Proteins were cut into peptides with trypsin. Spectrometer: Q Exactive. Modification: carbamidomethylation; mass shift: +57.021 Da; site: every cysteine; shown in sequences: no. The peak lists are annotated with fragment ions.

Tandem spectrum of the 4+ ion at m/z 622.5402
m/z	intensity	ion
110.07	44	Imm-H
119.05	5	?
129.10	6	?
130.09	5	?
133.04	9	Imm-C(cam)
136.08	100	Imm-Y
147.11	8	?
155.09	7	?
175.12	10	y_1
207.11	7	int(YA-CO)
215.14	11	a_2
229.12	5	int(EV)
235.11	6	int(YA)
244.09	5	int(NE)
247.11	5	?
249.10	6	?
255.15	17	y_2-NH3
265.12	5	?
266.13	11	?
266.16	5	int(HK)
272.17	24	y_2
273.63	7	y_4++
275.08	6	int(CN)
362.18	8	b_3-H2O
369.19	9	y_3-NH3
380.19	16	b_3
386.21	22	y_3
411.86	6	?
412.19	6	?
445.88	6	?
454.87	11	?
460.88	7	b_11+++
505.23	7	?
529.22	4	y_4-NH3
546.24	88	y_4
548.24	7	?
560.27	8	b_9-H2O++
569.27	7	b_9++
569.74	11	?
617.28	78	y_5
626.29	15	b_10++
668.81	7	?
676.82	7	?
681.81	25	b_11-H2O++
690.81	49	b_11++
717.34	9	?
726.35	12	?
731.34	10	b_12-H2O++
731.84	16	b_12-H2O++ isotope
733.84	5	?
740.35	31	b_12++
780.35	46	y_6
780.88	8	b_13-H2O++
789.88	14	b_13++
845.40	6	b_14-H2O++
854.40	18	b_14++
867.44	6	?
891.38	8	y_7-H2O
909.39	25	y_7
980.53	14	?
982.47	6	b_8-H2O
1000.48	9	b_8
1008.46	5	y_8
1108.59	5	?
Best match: EIHKEEYAHNEVVEYACNPR
Posterior probability: 99%
PTMs: only the fixed ones; Formula: C107H159N31O36S; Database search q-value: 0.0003; Measured neutral mass: 2486.132 Da; Residues the ladder does not order: E1-H3, K4-A8